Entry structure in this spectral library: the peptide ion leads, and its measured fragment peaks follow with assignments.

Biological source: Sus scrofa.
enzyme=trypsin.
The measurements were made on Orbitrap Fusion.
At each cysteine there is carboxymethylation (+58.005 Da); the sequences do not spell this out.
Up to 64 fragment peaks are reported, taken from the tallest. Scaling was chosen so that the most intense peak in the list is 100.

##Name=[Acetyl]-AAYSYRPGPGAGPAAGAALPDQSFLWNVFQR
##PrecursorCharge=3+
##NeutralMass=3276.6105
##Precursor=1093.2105
| Product m/z | int | assignment |
| :--- | :--- | :--- |
| 175.119 | 8 | y1 |
| 204.087 | 6 |  |
| 240.135 | 6 | int PAA |
| 241.290 | 4 |  |
| 252.374 | 4 |  |
| 341.149 | 7 | int PDQ |
| 348.155 | 6 | b3 |
| 417.178 | 9 | b4-H2O |
| 435.192 | 8 | b4 |
| 450.248 | 14 | y3 |
| 480.588 | 6 |  |
| 549.307 | 5 | y4 |
| 605.309 | 6 |  |
| 644.252 | 5 |  |
| 663.359 | 20 | y5 |
| 676.338 | 8 |  |
| 679.838 | 10 | b14²⁺ |
| 689.339 | 5 |  |
| 715.359 | 7 | b15²⁺ |
| 733.367 | 11 |  |
| 743.862 | 12 | b16²⁺ |
| 754.356 | 80 | b6 |
| 760.379 | 7 | y12-NH3²⁺ |
| 768.882 | 11 | y12²⁺ |
| 769.394 | 12 |  |
| 779.884 | 7 |  |
| 804.400 | 6 |  |
| 825.932 | 8 |  |
| 849.441 | 23 | y6 |
| 875.438 | 16 |  |
| 962.522 | 16 | y7 |
| 1109.594 | 10 | y8 |
| 1133.543 | 19 | b11 |
| 1190.565 | 22 | b12 |
| 1196.630 | 11 | y9 |
| 1197.611 | 10 |  |
| 1263.147 | 10 |  |
| 1324.658 | 9 |  |
| 1325.686 | 11 |  |
| 1359.658 | 8 |  |
| 1430.670 | 8 |  |
| 1536.767 | 83 | y12 |
| 1537.768 | 100 | y12+i |
| 1628.773 | 12 | b18 |
| 1713.896 | 7 |  |
| 1714.847 | 8 |  |
| 1741.869 | 21 | b19 |
| 1742.881 | 27 | b19+i |
Posterior probability: 0.99

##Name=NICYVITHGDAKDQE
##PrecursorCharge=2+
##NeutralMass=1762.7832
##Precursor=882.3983
| Product m/z | int | assignment |
| :--- | :--- | :--- |
| 175.120 | 12 |  |
| 200.140 | 100 | a2 |
| 228.135 | 41 | b2 |
| 244.095 | 10 | int DQ |
| 258.110 | 10 | y2-H2O |
| 259.094 | 12 | y2-NH3 |
| 276.120 | 13 | y2 |
| 297.157 | 22 |  |
| 325.086 | 11 | int CY |
| 328.125 | 24 |  |
| 389.150 | 28 | b3 |
| 424.157 | 13 | int CYV |
| 441.211 | 19 |  |
| 460.224 | 15 |  |
| 519.246 | 9 | y4 |
| 552.217 | 28 | b4 |
| 590.282 | 19 | y5 |
| 610.292 | 11 |  |
| 623.311 | 9 |  |
| 651.284 | 24 | b5 |
| 686.354 | 10 |  |
| 688.321 | 10 | y12²⁺ |
| 705.299 | 9 | y6 |
| 725.317 | 10 |  |
| 745.344 | 15 |  |
| 762.331 | 32 | y7 |
| 764.356 | 9 | b6 |
| 768.846 | 10 | y13²⁺ |
| 769.347 | 31 |  |
| 809.373 | 12 |  |
| 827.394 | 9 |  |
| 836.398 | 10 |  |
| 853.412 | 12 |  |
| 865.394 | 14 |  |
| 873.904 | 18 |  |
| 874.413 | 35 |  |
| 889.446 | 15 |  |
| 899.390 | 37 | y8 |
| 919.434 | 12 |  |
| 1000.439 | 64 | y9 |
| 1002.458 | 13 | b8 |
| 1026.499 | 21 |  |
| 1038.504 | 10 |  |
| 1084.643 | 12 |  |
| 1095.503 | 9 | y10-H2O |
| 1097.518 | 21 |  |
| 1113.521 | 40 | y10 |
| 1115.509 | 10 |  |
| 1146.525 | 12 | a10 |
| 1168.581 | 14 |  |
| 1174.529 | 11 | b10 |
| 1180.626 | 11 |  |
| 1212.583 | 25 | y11 |
| 1225.598 | 48 |  |
| 1245.564 | 12 | b11 |
| 1261.559 | 10 |  |
| 1324.657 | 18 |  |
| 1359.610 | 10 |  |
| 1375.649 | 20 | y12 |
| 1376.664 | 22 | y12+i |
| 1489.683 | 13 |  |
| 1536.664 | 25 | y13 |
| 1537.672 | 35 | y13+i |
| 1538.656 | 13 |  |
Posterior probability: 0.99